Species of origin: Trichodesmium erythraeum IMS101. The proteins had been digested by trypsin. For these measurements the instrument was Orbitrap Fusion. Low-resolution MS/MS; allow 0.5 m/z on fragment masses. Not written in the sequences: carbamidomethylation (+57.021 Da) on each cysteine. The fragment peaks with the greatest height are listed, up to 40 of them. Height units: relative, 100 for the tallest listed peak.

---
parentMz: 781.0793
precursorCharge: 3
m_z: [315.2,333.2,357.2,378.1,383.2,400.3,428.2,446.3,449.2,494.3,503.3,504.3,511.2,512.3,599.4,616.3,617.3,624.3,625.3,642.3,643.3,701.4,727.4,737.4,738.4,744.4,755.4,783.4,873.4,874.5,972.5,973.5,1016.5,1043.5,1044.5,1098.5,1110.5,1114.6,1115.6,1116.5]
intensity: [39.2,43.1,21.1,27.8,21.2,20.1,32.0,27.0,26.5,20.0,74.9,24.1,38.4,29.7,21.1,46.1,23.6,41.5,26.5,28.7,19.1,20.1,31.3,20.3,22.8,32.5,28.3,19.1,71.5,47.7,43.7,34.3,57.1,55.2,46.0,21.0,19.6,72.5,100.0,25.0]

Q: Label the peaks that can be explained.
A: b3+ (315.2); y3+ (333.2); b4+ (428.2); y4+ (446.3); y5+ (503.3); y5+ iso1 (504.3); b5-H2O+ (511.2); y6-NH3+ (599.4); y6+ (616.3); y6+ iso1 (617.3); b6-H2O+ (624.3); b6+ (642.3); b7-NH3+ (738.4); y7+ (744.4); b7+ (755.4); y8+ (873.4); y8+ iso1 (874.5); y9+ (972.5); y9+ iso1 (973.5); y10+ (1043.5); y10+ iso1 (1044.5); y11+ (1114.6)

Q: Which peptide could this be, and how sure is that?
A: QDAITIIGGGDSVAAVEQLGLGEK [very strong]

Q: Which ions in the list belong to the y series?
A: y3, y4, y5, y6, y7, y8, y9, y10 and y11.